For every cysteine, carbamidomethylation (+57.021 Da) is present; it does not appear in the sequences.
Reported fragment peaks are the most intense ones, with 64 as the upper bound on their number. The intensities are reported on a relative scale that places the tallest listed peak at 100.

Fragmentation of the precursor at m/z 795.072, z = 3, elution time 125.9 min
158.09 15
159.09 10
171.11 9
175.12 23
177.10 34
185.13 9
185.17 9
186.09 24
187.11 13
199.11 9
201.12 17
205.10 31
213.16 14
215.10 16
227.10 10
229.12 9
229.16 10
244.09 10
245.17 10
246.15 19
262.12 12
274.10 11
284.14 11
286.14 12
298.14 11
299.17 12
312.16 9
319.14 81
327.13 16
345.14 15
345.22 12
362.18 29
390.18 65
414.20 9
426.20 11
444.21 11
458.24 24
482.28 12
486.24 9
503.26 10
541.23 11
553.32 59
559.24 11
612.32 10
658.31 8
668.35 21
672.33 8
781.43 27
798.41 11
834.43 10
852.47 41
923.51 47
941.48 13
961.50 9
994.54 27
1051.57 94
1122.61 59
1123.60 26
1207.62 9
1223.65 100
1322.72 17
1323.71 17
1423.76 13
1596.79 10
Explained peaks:
  175.12 y1
  246.15 y2
  345.22 y3
  482.28 y4
  553.32 y5
  668.35 y6
  781.43 y7
  852.47 y8
  923.51 y9
  994.54 y10
  1051.57 y11
  1122.61 y12
  1223.65 y13
  1322.72 y14
  1423.76 y15
  798.41 y17++
  205.10 b2
  319.14 b3
  390.18 b4
  503.26 b5
  158.09 y1-NH3
  486.24 b5-NH3
  177.10 a2
  362.18 a4
  171.11 internal-VA
  185.13 internal-AI
  186.09 internal-NA
  187.11 internal-DV-CO
  201.12 internal-TV
  215.10 internal-DV
  229.12 internal-ID
  244.09 internal-AGD
  262.12 internal-FN
  274.10 internal-GDT
  286.14 internal-DVA
  299.17 internal-NAI
  345.14 internal-AGDT
  414.20 internal-NAID
Candidate peptides:
- GFNAIDVAGDTVTAGAAALDAHVAR, 99%
PTMs: none
Elemental formula: C102H163N31O35
Matched intensity: 77%
Backbone bonds with an ion: 20 of 24
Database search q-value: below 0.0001
Protein's organism: Ruegeria pomeroyi

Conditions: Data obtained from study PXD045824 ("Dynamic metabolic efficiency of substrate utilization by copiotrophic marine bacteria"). Species in the dataset: Alteromonas macleodii and Ruegeria pomeroyi DSS-3. Experimental condition: strain: DSS-3; material: cells; medium: acetate. The sample was digested using trypsin. Instrument: Orbitrap Fusion.